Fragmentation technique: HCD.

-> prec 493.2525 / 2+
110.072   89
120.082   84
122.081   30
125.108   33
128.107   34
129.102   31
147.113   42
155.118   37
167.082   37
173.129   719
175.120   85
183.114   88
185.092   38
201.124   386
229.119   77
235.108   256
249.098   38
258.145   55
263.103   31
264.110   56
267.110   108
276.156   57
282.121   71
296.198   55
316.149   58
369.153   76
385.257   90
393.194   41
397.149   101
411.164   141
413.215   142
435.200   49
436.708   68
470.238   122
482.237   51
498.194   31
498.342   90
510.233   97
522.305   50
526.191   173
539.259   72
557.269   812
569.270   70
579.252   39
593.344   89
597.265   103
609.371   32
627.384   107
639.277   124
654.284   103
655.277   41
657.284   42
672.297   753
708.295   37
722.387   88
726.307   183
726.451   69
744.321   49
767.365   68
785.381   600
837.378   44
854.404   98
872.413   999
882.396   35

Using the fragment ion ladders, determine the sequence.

Neutral precursor mass: 984.490 Da, from m/z 493.2525 at charge 2+.

Take water plus a proton (19.018) as the start and read the y series from the C-terminus:
y1 147.113: +128.095 = K
y2 276.156: +129.043 = E
y3 413.215: +137.059 = H
y4 470.238: +57.023 = G
y5 557.269: +87.031 = S
y6 672.297: +115.028 = D
y7 785.381: +113.084 = L/I
y8 872.413: +87.032 = S
Going from the last y ion to the whole peptide (MH+): 113.08 = L/I

The peptide assignment is ISLDSGHEK, for which the calculated mass is 984.488 Da. The ladders do not distinguish L from I.

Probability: 0.99
Identified fragments:
147.11,y1+
276.16,y2+
413.22,y3+
470.24,y4+
557.27,y5+
672.30,y6+
785.38,y7+
393.19,y7++
872.41,y8+
436.71,y8++
201.12,b2+
129.10,y1-H2O+
258.15,y2-H2O+
539.26,y5-H2O+
654.28,y6-H2O+
655.28,y6-NH3+
767.37,y7-H2O+
854.40,y8-H2O+
183.11,b2-H2O+
296.20,b3-H2O+
173.13,a2+
229.12,int. LD
249.10,int. HE-H2O
264.11,int. SGH-H2O
267.11,int. HE
282.12,int. SGH
316.15,int. SLD
397.15,int. DSGH
411.16,int. SGHE
110.07,imm H